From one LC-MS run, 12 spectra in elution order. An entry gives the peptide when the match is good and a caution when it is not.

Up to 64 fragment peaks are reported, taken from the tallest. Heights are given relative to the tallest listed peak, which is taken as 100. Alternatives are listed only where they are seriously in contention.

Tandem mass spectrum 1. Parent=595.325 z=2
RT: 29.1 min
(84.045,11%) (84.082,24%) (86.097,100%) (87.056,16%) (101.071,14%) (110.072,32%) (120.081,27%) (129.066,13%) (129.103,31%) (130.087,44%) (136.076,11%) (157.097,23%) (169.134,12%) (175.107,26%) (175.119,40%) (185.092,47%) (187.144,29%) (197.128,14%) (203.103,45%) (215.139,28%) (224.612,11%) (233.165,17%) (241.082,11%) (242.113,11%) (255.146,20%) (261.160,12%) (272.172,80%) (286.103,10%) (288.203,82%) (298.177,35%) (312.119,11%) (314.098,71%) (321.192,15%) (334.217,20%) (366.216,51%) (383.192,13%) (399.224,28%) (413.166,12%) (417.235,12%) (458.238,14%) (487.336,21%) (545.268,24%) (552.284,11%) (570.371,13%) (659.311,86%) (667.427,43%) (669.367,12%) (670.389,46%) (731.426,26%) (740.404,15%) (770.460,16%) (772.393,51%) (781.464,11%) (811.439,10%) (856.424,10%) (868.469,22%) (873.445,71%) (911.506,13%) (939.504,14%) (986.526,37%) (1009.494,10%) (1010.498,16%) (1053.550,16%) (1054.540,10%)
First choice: TTLTINSGEPR at M+1
Confidence: 0.90
Alternative assignments: n/a
Matched peaks:
y_1+ 175.119
y_2+ 272.172
y_4+ 458.238
y_5+ 545.268
y_6+ 659.311
y_7+ 772.393
y_8+ 873.445
y_9+ 986.526
b_2+ 203.103
b_4+ 417.235
y_2-NH3+ 255.146
y_8-NH3+ 856.424
b_2-H2O+ 185.092
b_3-H2O+ 298.177
b_4-H2O+ 399.224
a_2+ 175.107
TL-CO internal 187.144
TL-H2O internal 197.128
TL internal 215.139
immonium E-H2O 84.045
immonium L/I 86.097
immonium N 87.056

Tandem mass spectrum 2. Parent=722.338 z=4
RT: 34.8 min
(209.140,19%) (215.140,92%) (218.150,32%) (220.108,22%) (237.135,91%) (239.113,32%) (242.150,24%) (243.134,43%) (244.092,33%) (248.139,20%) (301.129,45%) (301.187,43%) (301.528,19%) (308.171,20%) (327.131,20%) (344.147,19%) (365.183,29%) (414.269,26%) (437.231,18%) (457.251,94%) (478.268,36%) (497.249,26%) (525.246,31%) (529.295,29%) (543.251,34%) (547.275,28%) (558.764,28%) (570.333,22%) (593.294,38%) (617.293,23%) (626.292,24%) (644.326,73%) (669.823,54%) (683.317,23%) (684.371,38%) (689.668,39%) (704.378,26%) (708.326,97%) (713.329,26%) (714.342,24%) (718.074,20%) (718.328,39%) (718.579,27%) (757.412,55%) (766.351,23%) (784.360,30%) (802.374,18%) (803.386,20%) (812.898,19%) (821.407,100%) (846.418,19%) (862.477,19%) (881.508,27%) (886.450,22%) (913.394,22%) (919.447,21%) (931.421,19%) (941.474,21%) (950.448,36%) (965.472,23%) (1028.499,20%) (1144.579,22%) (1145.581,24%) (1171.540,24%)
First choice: ELYHTSAESNN[Deamidated]GRFSNKEIDDLM[Oxidation]AK
Confidence: 0.55
Alternative assignments: ELYHTSAESNNGRFSN[Deamidated]KEIDDLM[Oxidation]AK 0.20; ELYHTSAESN[Deamidated]NGRFSNKEIDDLM[Oxidation]AK 0.10
Matched peaks for the first candidate:
y_2+ 218.150
y_3+ 365.183
y_4+ 478.268
y_5+ 593.294
y_6+ 708.326
y_7+ 821.407
y_8+ 950.448
y_14+++ 547.275
b_2+ 243.134
b_4+ 543.251
b_7+ 802.374
b_8+ 931.421
y_3-CH4SO+ 301.187
y_4-CH4SO+ 414.269
y_5-CH4SO+ 529.295
y_6-CH4SO+ 644.326
y_7-CH4SO+ 757.412
y_7-H2O+ 803.386
y_8-CH4SO+ 886.450
b_4-H2O+ 525.246
b_5-H2O+ 626.292
b_6-H2O+ 713.329
b_7-H2O+ 784.360
b_8-H2O+ 913.394
a_2+ 215.140
precursor-NH3++++ 718.074
IDD internal 344.147
precursor-NH3++++ 13C 718.328
precursor-NH3++++ 13C2 718.579

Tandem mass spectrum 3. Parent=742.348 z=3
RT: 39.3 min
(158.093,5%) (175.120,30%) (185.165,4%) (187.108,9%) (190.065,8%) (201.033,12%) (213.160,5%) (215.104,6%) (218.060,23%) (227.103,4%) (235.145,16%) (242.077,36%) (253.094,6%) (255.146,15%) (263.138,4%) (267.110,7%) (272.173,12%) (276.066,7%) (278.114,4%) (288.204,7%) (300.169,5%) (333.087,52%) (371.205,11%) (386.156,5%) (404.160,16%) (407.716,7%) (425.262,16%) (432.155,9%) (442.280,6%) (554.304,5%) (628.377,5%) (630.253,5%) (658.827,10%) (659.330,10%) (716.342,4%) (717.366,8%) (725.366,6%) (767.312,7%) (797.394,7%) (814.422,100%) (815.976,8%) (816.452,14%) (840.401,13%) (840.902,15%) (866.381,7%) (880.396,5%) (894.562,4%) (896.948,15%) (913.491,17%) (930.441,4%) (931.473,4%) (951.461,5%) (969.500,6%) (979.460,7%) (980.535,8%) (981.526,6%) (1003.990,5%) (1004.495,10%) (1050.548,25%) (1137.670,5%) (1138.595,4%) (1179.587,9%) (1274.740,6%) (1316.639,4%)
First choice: GC[Carbamidomethyl]DVITFDHEHVPYEHLR at M+1
Confidence: 0.99
Alternative assignments: n/a
Protein match: N5-carboxyaminoimidazole ribonucleotide synthase (purK, A0ABY6IHK2) | Protein positions: 57-74 | Organism: Streptomyces peucetius
Matched peaks:
y_1+ 175.120
y_2+ 288.204
y_3+ 425.262
y_4+ 554.304
y_5+ 717.366
y_6+ 814.422
y_6++ 407.716
y_7+ 913.491
y_8+ 1050.548
y_9+ 1179.587
y_10+ 1316.639
y_10++ 658.827
y_11++ 716.342
y_13++ 840.401
y_14++ 896.948
y_16++ 1003.990
b_2+ 218.060
b_3+ 333.087
b_4+ 432.155
y_1-NH3+ 158.093
y_6-NH3+ 797.394
a_2+ 190.065
a_4+ 404.160
VI-CO internal 185.165
DV-CO internal 187.108
VI internal 213.160
DV internal 215.104
DH internal 253.094
HE internal 267.110
C[Carbamidomethyl]D internal 276.066
y_10++ 13C 659.330
y_13++ 13C 840.902
y_16++ 13C 1004.495

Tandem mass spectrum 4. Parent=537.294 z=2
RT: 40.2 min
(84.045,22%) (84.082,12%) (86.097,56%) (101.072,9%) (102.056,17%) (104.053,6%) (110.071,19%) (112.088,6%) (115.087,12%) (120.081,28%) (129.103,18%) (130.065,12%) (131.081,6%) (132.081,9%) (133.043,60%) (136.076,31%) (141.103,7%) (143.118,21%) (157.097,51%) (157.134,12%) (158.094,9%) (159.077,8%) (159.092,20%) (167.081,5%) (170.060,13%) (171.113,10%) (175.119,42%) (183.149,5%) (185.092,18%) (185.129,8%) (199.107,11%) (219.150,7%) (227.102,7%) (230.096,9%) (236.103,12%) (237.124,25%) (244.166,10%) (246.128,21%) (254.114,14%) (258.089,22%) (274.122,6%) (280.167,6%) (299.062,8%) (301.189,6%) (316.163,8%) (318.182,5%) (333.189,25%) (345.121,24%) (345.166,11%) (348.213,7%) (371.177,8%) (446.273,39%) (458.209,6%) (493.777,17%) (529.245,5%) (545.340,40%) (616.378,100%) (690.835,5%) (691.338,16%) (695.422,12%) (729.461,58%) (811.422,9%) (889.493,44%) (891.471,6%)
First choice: SPC[Carbamidomethyl]LAVLGTR
Confidence: 0.99
Alternative assignments: n/a
Matched peaks:
y_1+ 175.119
y_3+ 333.189
y_4+ 446.273
y_5+ 545.340
y_6+ 616.378
y_7+ 729.461
y_8+ 889.493
y_9++ 493.777
b_2+ 185.092
b_3+ 345.121
b_4+ 458.209
b_5+ 529.245
y_1-NH3+ 158.094
y_3-NH3+ 316.163
b_2-H2O+ 167.081
a_2+ 157.097
GT-CO internal 131.081
AV-CO internal 143.118
LA-CO internal 157.134
GT internal 159.077
AV internal 171.113
LA internal 185.129
PC[Carbamidomethyl]-CO internal 230.096
C[Carbamidomethyl]L-CO internal 246.128
PC[Carbamidomethyl] internal 258.089
C[Carbamidomethyl]L internal 274.122
PC[Carbamidomethyl]L internal 371.177
immonium L/I 86.097
immonium R-NH3 112.088
immonium C(cam) 133.043

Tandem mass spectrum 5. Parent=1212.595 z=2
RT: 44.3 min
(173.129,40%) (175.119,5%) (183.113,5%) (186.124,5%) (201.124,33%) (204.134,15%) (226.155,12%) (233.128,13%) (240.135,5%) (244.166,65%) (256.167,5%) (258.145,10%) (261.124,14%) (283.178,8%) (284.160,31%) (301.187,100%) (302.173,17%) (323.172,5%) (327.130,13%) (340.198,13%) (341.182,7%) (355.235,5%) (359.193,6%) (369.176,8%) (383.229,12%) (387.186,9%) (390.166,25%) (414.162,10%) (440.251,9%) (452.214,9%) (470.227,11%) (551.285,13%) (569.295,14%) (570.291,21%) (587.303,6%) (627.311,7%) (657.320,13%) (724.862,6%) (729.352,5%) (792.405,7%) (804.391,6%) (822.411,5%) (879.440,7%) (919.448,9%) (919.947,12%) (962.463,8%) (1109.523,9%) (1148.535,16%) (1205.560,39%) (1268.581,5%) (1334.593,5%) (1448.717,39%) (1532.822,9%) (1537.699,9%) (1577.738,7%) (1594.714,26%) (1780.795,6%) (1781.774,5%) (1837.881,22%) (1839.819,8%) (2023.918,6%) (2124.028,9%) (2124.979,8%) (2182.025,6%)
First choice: TVTVGEPYEPGK[Carbamidomethyl]FSAFSPNDPK
Confidence: 0.70
Alternative assignments: something unlisted 0.30
Matched peaks:
y_2+ 244.166
y_3+ 359.193
y_5+ 570.291
y_6+ 657.320
y_7+ 804.391
y_9+ 962.463
y_10+ 1109.523
y_13+ 1448.717
y_13++ 724.862
y_16+ 1837.881
y_16++ 919.448
y_18+ 2023.918
b_2+ 201.124
b_3+ 302.173
b_6+ 587.303
y_2-H2O+ 226.155
y_3-H2O+ 341.182
b_2-H2O+ 183.113
b_3-H2O+ 284.160
b_4-H2O+ 383.229
b_5-H2O+ 440.251
b_6-H2O+ 569.295
a_2+ 173.129
PY-CO internal 233.128
TVG-H2O internal 240.135
TVG internal 258.145
PY internal 261.124
PND internal 327.130
PGK[Carbamidomethyl] internal 340.198
TVGE internal 387.186
EPY internal 390.166
SPND internal 414.162
PYEPGK[Carbamidomethyl] internal 729.352
y_16++ 13C 919.947

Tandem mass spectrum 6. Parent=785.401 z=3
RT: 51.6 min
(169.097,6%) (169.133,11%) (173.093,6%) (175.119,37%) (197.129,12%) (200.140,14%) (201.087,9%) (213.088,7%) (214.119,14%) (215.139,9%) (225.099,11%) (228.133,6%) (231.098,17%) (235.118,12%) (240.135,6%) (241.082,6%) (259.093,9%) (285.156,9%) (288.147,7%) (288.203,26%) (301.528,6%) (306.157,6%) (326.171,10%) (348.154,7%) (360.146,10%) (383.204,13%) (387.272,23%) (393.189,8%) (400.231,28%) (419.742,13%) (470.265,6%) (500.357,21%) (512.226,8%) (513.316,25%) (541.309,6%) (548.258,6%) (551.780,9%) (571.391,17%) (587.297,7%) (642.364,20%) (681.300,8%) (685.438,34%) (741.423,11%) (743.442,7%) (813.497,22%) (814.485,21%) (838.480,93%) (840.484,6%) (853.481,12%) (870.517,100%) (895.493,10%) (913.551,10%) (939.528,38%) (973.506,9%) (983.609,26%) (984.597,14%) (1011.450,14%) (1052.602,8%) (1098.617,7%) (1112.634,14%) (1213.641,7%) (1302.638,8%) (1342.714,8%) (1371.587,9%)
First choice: APHSPFDSTATEELGQNALVIR at M+1
Confidence: 0.99
Alternative assignments: n/a
Protein match: Glucose-6-phosphate 1-dehydrogenase (zwf, A0ABY6I3T7) | Protein positions: 378-399 | Organism: Streptomyces peucetius
Matched peaks:
y_1+ 175.119
y_2+ 288.203
y_3+ 387.272
y_4+ 500.357
y_5+ 571.391
y_6+ 685.438
y_7+ 813.497
y_8+ 870.517
y_9+ 983.609
y_10+ 1112.634
b_2+ 169.097
b_3+ 306.157
b_4+ 393.189
b_10+ 1011.450
b_3-H2O+ 288.147
PHSPFD internal 681.300

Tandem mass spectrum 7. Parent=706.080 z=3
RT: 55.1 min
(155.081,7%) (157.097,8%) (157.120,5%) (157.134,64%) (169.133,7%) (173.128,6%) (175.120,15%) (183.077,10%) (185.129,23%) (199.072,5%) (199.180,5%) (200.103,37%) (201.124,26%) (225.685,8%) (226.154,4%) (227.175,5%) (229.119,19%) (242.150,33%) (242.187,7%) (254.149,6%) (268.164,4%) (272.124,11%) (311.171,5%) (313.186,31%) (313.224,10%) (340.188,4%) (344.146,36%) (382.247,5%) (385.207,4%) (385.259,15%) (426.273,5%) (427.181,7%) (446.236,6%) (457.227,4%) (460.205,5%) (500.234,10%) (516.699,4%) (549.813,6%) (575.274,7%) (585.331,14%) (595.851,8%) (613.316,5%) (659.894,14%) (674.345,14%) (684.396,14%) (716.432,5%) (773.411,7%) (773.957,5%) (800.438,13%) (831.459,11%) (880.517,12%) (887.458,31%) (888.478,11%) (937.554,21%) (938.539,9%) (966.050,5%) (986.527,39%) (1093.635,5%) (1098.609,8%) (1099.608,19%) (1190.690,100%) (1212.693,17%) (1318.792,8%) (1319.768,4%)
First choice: AIGVDLDIKPGVGPVVAEPIR at M+1
Confidence: 0.99
Alternative assignments: n/a
Matched peaks:
y_1+ 175.120
y_3+ 385.259
y_5+ 585.331
y_6+ 684.396
y_8+ 880.517
y_9+ 937.554
y_11+ 1093.635
y_12+ 1190.690
y_12++ 595.851
y_13+ 1318.792
y_13++ 659.894
y_14++ 716.432
y_15++ 773.957
y_19++ 966.050
b_2+ 185.129
b_3+ 242.150
a_2+ 157.134
PG internal 155.081
GV internal 157.097
DL-CO internal 201.124
KP internal 226.154
DL internal 229.119
IK internal 242.187
PGV internal 254.149
GVD internal 272.124
PGVG internal 311.171
EPI internal 340.188
DLD internal 344.146
KPGV internal 382.247
IGVD internal 385.207
DLDI internal 457.227

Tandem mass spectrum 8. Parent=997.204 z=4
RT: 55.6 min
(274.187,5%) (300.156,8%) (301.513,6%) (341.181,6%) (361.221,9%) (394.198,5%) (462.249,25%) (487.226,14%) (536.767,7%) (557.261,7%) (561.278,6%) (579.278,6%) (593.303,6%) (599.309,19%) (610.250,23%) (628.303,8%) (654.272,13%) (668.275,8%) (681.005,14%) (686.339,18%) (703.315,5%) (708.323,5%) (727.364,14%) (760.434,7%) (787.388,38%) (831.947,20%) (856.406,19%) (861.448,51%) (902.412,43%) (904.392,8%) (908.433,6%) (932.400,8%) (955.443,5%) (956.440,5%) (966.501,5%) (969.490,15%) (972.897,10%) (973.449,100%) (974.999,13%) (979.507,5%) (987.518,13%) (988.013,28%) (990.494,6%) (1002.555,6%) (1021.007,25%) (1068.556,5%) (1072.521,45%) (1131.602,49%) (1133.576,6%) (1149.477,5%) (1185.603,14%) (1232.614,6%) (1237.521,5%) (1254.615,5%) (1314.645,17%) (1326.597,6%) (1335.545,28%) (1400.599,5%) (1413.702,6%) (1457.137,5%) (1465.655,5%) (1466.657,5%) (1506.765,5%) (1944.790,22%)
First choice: SDTKFESHC[Carbamidomethyl]GWPSFYDPKDTDAVELVADTSHGMVR at M+1
Confidence: 0.99
Alternative assignments: n/a
Matched peaks:
y_2+ 274.187
y_4+ 462.249
y_5+ 599.309
y_5++ 300.156
y_6+ 686.339
y_7+ 787.388
y_7++ 394.198
y_8+ 902.412
y_9+ 973.449
y_9++ 487.226
y_10+ 1072.521
y_10++ 536.767
y_11+ 1185.603
y_11++ 593.303
y_12+ 1314.645
y_13+ 1413.702
y_17++ 908.433
y_19++ 1021.007
y_19+++ 681.005
b_5+ 579.278
b_6+ 708.323
b_8+ 932.400
b_10+ 1149.477
b_11+ 1335.545
b_11++ 668.275
b_16+ 1944.790
b_16++ 972.897
b_24++ 1400.599
b_25++ 1457.137
y_9-H2O+ 955.443
DPK internal 341.181
PKDTD internal 557.261
PSFYD internal 610.250
y_9-H2O+ 13C 956.440

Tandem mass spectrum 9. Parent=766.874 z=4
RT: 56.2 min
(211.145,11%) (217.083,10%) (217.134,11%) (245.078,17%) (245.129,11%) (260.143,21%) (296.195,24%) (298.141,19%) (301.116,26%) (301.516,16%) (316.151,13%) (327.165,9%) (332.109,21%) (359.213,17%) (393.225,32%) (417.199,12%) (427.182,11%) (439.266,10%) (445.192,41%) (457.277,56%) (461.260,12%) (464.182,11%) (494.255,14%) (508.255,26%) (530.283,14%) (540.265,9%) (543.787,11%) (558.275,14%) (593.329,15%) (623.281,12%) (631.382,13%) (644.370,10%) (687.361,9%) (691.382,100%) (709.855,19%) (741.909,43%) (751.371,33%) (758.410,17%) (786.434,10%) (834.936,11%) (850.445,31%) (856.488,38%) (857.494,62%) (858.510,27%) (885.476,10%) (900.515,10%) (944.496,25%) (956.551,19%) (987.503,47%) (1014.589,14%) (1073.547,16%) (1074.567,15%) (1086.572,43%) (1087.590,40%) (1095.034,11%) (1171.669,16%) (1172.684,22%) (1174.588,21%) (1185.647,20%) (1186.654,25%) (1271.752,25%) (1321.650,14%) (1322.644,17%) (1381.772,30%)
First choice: LSDEIN[Deamidated]GQYGTDTWTPVVVHVKDDFAR at M+1
Confidence: 0.80
Alternative assignments: LSDEINGQ[Deamidated]YGTDTWTPVVVHVKDDFAR at M+1 0.10; something unlisted 0.10
Matched peaks for the first candidate:
y_3+ 393.225
y_4+ 508.255
y_5+ 623.281
y_6+ 751.371
y_7+ 850.445
y_8+ 987.503
y_8++ 494.255
y_9+ 1086.572
y_9++ 543.787
y_10+ 1185.647
y_10++ 593.329
y_12+ 1381.772
y_12++ 691.382
y_12+++ 461.260
y_13++ 741.909
y_14++ 834.936
y_15++ 885.476
b_3+ 316.151
b_4+ 445.192
b_5+ 558.275
y_19-NH3++ 1095.034
b_3-H2O+ 298.141
b_4-H2O+ 427.182
b_5-H2O+ 540.265
a_4+ 417.199
a_5+ 530.283
TD internal 217.083
DE internal 245.078
PVV internal 296.195
N[Deamidated]GQ internal 301.116
SDE internal 332.109
N[Deamidated]GQY internal 464.182
y_10+ 13C 1186.654

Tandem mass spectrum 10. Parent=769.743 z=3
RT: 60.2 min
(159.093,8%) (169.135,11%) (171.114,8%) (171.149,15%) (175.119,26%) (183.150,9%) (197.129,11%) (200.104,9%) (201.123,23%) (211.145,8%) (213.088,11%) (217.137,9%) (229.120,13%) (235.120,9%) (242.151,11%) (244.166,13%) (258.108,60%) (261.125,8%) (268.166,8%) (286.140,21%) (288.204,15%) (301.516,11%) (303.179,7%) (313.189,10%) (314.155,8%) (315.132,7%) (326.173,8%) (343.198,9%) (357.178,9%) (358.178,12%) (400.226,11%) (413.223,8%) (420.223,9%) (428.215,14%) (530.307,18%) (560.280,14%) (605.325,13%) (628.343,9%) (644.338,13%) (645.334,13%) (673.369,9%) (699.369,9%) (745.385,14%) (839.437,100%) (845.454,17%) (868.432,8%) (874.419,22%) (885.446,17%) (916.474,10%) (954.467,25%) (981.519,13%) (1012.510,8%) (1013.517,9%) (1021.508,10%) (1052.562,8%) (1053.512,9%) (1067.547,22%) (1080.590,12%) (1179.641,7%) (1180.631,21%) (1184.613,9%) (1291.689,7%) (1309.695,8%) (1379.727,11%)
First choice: AADLGIDLSAAQLIDPHTSELR at M+1
Confidence: 0.90
Alternative assignments: n/a
Matched peaks:
y_1+ 175.119
y_2+ 288.204
y_5+ 605.325
y_7+ 839.437
y_7++ 420.223
y_8+ 954.467
y_9+ 1067.547
y_10+ 1180.631
y_12+ 1379.727
b_3+ 258.108
b_5+ 428.215
DLG internal 286.140
AQL internal 313.189
IDP internal 326.173
LSAA internal 343.198
ADLG internal 357.178

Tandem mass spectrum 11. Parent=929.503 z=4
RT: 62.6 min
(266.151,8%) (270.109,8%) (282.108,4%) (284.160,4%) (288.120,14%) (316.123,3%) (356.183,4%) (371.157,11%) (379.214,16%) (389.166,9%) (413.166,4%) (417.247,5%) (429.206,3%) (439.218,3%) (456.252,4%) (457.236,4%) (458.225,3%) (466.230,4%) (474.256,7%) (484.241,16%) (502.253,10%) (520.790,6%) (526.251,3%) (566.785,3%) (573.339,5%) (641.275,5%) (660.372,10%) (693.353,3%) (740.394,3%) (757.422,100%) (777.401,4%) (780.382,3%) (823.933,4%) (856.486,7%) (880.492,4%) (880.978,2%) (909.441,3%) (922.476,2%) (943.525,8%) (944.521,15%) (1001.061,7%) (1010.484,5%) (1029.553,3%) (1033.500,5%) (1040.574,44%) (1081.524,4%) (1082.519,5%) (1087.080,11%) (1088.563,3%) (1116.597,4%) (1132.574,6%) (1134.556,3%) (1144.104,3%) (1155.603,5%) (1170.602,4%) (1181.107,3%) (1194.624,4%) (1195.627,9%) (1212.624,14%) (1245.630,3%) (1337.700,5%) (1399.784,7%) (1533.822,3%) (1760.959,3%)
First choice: TGETLPDAELDSLKKHDAILLGAIGDPSVPSGVLER at M+1
Confidence: 0.90
Alternative assignments: n/a
Matched peaks:
y_3+ 417.247
y_5+ 573.339
y_6+ 660.372
y_7+ 757.422
y_7++ 379.214
y_8+ 856.486
y_9+ 943.525
y_10+ 1040.574
y_10++ 520.790
y_11+ 1155.603
y_12+ 1212.624
b_3+ 288.120
b_4+ 389.166
b_5+ 502.253
b_26++ 1337.700
y_7-NH3+ 740.394
y_12-H2O+ 1194.624
b_3-H2O+ 270.109
b_4-H2O+ 371.157
b_5-H2O+ 484.241
a_5+ 474.256
PSV-H2O internal 266.151
PSV internal 284.160
PDAE internal 413.166
PDAEL internal 526.251
PDAELD internal 641.275
y_9+ 13C 944.521
y_12-H2O+ 13C 1195.627

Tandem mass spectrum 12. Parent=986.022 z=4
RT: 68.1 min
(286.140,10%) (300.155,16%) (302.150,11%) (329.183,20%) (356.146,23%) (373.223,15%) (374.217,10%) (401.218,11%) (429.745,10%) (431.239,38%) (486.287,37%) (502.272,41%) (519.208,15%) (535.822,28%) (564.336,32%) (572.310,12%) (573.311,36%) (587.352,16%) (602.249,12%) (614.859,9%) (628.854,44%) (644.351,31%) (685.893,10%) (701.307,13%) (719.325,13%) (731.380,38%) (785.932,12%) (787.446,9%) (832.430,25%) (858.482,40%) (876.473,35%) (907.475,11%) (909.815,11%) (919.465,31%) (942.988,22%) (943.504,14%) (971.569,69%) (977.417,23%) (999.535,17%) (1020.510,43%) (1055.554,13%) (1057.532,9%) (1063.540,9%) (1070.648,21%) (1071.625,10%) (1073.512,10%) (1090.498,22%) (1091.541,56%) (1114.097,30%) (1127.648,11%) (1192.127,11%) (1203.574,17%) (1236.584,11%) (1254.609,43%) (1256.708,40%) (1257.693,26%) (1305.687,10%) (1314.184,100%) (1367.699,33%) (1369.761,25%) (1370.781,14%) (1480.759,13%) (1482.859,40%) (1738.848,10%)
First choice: IATHPAPVALVGELLPEEYTVEEILYATSTSAAAGQAR at M+2
Confidence: 0.99
Alternative assignments: n/a
Matched peaks:
y_3+ 374.217
y_4+ 431.239
y_5+ 502.272
y_6+ 573.311
y_7+ 644.351
y_8+ 731.380
y_9+ 832.430
y_10+ 919.465
y_11+ 1020.510
y_12+ 1091.541
y_13+ 1254.609
y_14+ 1367.699
y_15+ 1480.759
y_17+ 1738.848
b_8+ 787.446
b_9+ 858.482
b_9++ 429.745
b_10+ 971.569
b_10++ 486.287
b_11+ 1070.648
b_11++ 535.822
b_12+ 1127.648
b_12++ 564.336
b_13+ 1256.708
b_13++ 628.854
b_14+ 1369.761
b_15+ 1482.859
y_12-H2O+ 1073.512
y_13-H2O+ 1236.584
VGE internal 286.140
GEL internal 300.155
PEE internal 356.146
PEEY internal 519.208
PEEYTV internal 719.325

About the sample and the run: Sample source (organism): Streptomyces peucetius subsp. caesius. Cleavage enzyme: trypsin. Which instrument and fragmentation? Q Exactive HF and HCD.